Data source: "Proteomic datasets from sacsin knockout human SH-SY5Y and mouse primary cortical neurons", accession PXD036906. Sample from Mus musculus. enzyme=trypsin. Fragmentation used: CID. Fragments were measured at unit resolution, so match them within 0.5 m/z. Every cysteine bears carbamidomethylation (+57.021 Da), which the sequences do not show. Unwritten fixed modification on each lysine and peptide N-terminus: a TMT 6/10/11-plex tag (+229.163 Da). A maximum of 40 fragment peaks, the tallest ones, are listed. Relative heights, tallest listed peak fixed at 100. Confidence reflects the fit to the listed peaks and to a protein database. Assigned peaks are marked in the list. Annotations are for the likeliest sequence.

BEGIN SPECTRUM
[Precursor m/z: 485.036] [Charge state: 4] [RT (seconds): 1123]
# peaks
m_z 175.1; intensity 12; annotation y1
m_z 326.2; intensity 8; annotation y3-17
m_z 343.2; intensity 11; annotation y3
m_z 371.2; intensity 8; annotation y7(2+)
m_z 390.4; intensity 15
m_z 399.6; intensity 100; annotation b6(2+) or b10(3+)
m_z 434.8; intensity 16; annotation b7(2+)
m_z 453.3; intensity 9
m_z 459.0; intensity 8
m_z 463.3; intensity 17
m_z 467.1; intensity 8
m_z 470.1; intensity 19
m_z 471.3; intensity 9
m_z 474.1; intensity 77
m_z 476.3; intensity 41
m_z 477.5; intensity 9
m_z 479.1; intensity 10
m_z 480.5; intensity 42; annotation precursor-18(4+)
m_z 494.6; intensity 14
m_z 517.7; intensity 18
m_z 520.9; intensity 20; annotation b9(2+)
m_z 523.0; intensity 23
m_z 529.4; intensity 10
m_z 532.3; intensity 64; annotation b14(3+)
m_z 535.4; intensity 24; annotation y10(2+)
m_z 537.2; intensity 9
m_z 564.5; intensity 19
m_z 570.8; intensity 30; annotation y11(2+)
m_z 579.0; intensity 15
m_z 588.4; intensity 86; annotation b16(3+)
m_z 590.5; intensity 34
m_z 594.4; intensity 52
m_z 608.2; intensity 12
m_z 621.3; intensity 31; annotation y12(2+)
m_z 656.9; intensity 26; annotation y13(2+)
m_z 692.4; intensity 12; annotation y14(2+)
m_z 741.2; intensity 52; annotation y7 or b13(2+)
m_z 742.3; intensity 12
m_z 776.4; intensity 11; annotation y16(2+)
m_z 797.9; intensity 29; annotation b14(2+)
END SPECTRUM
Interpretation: RPAAATATARPSTLPAR (prob. 0.99)
PTMs: only the fixed ones; Formula: C80[13C]4H146N27[15N]O24; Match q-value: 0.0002; Organism: Mus musculus; Order not fixed by the main ion series: P2-A3, T8-A9, P11-L14, P15-A16